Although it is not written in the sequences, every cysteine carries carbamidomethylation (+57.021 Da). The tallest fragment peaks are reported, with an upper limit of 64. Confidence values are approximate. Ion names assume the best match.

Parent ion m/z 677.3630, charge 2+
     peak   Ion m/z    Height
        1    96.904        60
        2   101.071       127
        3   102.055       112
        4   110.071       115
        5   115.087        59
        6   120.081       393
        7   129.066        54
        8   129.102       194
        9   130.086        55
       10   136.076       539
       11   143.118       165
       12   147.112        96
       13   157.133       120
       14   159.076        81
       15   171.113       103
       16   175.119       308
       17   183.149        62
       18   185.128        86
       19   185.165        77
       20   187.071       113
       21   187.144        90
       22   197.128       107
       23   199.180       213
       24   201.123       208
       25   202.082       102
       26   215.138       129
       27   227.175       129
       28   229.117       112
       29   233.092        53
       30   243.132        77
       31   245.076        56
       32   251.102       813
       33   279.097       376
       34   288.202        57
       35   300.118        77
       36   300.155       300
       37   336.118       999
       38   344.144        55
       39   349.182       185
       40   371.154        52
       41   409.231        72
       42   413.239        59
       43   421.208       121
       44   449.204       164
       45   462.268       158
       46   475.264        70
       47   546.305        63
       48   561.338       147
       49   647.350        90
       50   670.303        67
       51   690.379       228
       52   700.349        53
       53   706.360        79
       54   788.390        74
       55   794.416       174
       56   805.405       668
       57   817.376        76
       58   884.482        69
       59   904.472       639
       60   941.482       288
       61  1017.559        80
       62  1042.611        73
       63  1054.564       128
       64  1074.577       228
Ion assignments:
m/z 120.081: imm. F
m/z 159.076: a2
m/z 175.119: y1
m/z 187.071: b2
m/z 300.155: b3
m/z 413.239: b4
m/z 475.264: y5
m/z 546.305: y6
m/z 647.350: y7
m/z 794.416: y8
m/z 941.482: y9
m/z 1054.564: y10
Assignment: DAIIFFTATGAAR
Confidence: near certain
Other candidates: none in contention
Calculated monoisotopic mass: 1352.7089 Da | Mass error: +1.9 ppm

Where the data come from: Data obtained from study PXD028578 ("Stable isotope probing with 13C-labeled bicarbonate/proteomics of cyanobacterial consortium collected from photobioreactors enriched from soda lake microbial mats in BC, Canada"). Sample details: organism: cyanobacterial consortium (Candidatus Phormidium alkaliphilum with heterotrophic bacteria); material: cell pellet; treatment: 13C-bicarbonate (2% 13C); setting: stirred photobioreactor, 16:8 h light:dark. Protease: trypsin. Data were collected with HCD fragmentation on Q Exactive.